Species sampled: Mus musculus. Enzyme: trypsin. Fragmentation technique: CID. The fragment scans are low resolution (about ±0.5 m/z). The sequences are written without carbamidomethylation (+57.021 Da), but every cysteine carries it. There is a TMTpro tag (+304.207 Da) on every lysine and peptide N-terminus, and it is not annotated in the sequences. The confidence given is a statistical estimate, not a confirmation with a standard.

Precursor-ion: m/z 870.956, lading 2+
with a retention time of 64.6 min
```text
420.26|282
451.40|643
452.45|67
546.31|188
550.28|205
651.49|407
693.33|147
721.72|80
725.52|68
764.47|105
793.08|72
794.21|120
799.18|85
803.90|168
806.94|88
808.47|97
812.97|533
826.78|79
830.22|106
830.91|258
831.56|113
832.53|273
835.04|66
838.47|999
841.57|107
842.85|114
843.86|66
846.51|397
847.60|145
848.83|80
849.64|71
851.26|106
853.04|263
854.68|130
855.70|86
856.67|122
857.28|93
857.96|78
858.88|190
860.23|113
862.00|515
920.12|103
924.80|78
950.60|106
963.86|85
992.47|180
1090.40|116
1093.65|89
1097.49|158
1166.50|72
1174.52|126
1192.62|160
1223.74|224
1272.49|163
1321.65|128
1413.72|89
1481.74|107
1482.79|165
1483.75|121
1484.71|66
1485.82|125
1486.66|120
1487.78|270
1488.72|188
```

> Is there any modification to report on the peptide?
Yes. Mods: phosphorylation on S3.

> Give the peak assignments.
y1 +K: 451.40
y2 +V: 550.28
y3 +T: 651.49
y4 +L: 764.47
y6 +EG: 950.60
y7 +F: 1097.49
y9 +GS[+79.9663]: 1321.65
b1 +D: 420.26
b7: 1090.40
y8-H3PO4: 1166.50
y9-H3PO4: 1223.74
b3-H3PO4: 546.31
b4-H3PO4: 693.33
b7-H3PO4: 992.47
b8-H3PO4: 1093.65
b9-H3PO4: 1192.62
b9-H2O: 1272.49
precursor-H2O^2: 862.00
y1 isotope: 452.45

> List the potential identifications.
DGS[+79.9663]FEGLTVK
Assignment confidence: 0.99
Next best: n/a

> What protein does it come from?
Tetratricopeptide repeat protein 7A (Ttc7a, Q8BGB2), residues 646 to 655; number of other genes with the same peptide: 1.

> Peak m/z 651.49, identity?
Peak m/z 651.49 -> y3: the last 3 residues (TVK), charge 1+.

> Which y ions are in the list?
y1, y2, y3, y4, y6, y7 and y9.